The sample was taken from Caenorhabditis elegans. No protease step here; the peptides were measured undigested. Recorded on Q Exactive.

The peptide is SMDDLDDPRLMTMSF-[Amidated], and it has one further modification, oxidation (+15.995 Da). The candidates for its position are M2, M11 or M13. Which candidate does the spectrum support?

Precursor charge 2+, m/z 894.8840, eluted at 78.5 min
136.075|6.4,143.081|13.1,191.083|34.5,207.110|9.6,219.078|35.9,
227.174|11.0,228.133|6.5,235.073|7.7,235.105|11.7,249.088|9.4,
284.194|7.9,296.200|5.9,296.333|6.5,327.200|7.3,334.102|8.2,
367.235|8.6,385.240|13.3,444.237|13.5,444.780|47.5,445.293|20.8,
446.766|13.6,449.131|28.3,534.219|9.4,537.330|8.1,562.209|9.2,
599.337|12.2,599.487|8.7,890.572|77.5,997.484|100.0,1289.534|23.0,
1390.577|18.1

Site = M13; peptide = SMDDLDDPRLMTM[Oxidation]SF-[Amidated]. The signal assigned to b11 at 1289.534 and b12 at 1390.577 is compatible with M13 and not with M11. The ions b2 at 219.078, b4 at 449.131 and y8 at 997.484 fit M13 and not M2.

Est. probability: 99%
Fragment assignments: 191.083 is a2; 219.078 is b2; 235.073 is int(M[Oxidation]S); 249.088 is int(TM[Oxidation]); 334.102 is b3; 449.131 is b4; 534.219 is a5; 562.209 is b5; 997.484 is y8; 1289.534 is b11; 1390.577 is b12